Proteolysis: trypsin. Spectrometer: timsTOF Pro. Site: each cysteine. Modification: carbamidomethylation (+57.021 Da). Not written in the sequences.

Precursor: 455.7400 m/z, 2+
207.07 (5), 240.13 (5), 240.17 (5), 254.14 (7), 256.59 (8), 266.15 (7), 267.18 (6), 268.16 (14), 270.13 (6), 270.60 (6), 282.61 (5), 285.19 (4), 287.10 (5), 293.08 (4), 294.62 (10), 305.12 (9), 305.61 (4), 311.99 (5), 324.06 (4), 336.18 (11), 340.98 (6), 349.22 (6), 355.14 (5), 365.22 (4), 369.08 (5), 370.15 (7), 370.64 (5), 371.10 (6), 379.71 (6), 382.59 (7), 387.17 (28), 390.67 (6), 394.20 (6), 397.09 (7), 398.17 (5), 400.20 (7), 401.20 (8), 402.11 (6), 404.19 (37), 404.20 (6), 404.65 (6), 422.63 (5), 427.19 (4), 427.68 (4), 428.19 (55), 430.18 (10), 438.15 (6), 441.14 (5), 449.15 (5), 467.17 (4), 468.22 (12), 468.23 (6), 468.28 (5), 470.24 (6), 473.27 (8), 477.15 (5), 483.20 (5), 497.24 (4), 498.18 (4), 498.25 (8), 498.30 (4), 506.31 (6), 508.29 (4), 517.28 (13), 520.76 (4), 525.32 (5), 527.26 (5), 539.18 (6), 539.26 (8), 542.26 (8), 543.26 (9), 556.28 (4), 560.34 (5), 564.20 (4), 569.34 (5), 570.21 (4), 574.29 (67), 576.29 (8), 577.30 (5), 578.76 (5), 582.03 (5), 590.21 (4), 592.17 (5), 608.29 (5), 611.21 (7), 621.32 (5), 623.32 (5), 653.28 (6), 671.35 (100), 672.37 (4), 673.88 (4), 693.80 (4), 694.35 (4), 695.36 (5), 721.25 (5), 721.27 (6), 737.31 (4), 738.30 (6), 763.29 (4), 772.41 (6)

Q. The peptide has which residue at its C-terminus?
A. Lysine (K)

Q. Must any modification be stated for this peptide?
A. Yes, the following: cyclisation to pyroglutamate on the N-terminus.

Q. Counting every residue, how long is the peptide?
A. A total of 8 residues.

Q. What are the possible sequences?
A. [-17.0265]-QKPGLCPK
P(correct): 0.90

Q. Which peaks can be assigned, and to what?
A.
* 404.19 = y3
* 517.28 = y4
* 574.29 = y5
* 671.35 = y6
* 336.18 = y6^2
* 240.13 = b2
* 394.20 = b4
* 387.17 = y3-NH3
* 428.19 = int PGLC

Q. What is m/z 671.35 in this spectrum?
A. The ion observed at m/z 671.35 is y6. It represents the last 6 residues (PGLCPK), charge 1+.